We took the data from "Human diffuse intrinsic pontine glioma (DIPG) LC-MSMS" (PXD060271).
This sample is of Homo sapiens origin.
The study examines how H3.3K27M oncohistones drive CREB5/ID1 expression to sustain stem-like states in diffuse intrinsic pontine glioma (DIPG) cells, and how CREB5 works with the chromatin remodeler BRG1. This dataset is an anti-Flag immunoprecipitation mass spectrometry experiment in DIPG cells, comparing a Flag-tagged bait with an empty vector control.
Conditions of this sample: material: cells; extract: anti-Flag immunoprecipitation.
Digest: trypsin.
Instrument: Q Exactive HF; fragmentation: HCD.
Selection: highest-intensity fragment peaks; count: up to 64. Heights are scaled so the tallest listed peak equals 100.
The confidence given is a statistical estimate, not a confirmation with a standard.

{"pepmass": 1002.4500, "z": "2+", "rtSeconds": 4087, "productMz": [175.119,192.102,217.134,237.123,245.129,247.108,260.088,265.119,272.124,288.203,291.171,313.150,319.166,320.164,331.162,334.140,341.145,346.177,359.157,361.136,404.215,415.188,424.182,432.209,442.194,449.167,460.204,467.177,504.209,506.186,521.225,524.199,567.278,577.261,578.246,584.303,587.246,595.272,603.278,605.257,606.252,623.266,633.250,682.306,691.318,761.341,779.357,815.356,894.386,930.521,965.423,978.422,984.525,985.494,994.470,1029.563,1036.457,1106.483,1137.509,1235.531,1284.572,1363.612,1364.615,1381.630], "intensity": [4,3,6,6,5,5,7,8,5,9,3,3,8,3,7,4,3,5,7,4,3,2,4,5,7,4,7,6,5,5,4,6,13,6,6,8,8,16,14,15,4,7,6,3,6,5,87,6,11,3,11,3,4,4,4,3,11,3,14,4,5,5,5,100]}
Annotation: 404.215 y3 | 567.278 y4 | 682.306 y5 | 779.357 y6 | 894.386 y7 | 965.423 y8 | 1036.457 y9 | 1137.509 y10 | 1284.572 y11 | 1381.630 y12 | 691.318 y12 2+ | 265.119 b2 | 467.177 b4 | 524.199 b5 | 623.266 b6 | 761.341 y6-H2O | 1363.612 y12-H2O | 247.108 b2-H2O | 334.140 b3-H2O | 449.167 b4-H2O | 506.186 b5-H2O | 605.257 b6-H2O | 237.123 a2 | 595.272 a6 | 217.134 int PF-CO | 245.129 int PF | 260.088 int SDG | 272.124 int DGV | 346.177 int PFT | 359.157 int SDGV | 361.136 int TSDG | 504.209 int PDYQ | 603.278 int PFTAAD | 633.250 int PDYQE | 1364.615 y12-H2O isotope
Best candidate: YTSDGVPFTAADPDYQEK
Confidence in the match: 99%
PTMs: none
Calculated mass: 2002.8796 Da
Mass error: +2.9 ppm
Share of listed intensity explained: 75%
Cleavages seen: 13 of 17
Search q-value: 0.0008
From protein: Polyadenylate-binding protein-interacting protein 1 (PAIP1, Q9H074)
Location: 405-422
Specificity: one end was not made by the enzyme